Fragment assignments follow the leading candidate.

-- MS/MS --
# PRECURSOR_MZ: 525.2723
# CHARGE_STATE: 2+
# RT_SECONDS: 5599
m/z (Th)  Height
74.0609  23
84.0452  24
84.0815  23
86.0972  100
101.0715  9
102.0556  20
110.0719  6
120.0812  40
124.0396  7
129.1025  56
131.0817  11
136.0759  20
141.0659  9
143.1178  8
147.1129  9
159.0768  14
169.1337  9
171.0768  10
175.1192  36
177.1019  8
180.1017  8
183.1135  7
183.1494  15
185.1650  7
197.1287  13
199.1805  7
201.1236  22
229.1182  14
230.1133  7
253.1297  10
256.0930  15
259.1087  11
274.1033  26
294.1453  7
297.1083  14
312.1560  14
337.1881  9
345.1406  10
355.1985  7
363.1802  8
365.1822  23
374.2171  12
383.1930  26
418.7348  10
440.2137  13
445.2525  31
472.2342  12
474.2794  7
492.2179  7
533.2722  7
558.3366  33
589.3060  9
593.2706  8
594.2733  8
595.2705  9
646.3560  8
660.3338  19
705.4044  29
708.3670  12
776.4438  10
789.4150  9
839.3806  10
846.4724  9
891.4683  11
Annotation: 175.1192 [y1 +R]; 374.2171 [y3 +AQ]; 445.2525 [y4 +A]; 558.3366 [y5 +L]; 705.4044 [y6 +F]; 776.4438 [y7 +A]; 891.4683 [y8 +D]; 159.0768 [b2 +AS]; 274.1033 [b3 +D]; 345.1406 [b4 +A]; 141.0659 [b2-H2O]; 256.0930 [b3-H2O]; 131.0817 [a2]; 84.0452 [immonium Q-NH3]; 86.0972 [immonium L/I]; 101.0715 [immonium Q]; 120.0812 [immonium F]
Candidate peptides:
* ASDAFLAAQR (0.99)
Modifications: none
Monoisotopic mass: 1048.5302 Da
Precursor mass error: -0.1 ppm
Cleavages seen: 7 of 9
Residues the ladder does not order: A1-S2, A8-Q9

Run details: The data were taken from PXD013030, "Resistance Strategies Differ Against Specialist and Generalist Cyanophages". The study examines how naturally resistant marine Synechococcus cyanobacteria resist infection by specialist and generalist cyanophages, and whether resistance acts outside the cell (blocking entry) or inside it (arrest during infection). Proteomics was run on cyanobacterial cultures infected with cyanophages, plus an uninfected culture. The enzyme used for digestion was trypsin. The instrument was Q Exactive, and the fragmentation method was HCD.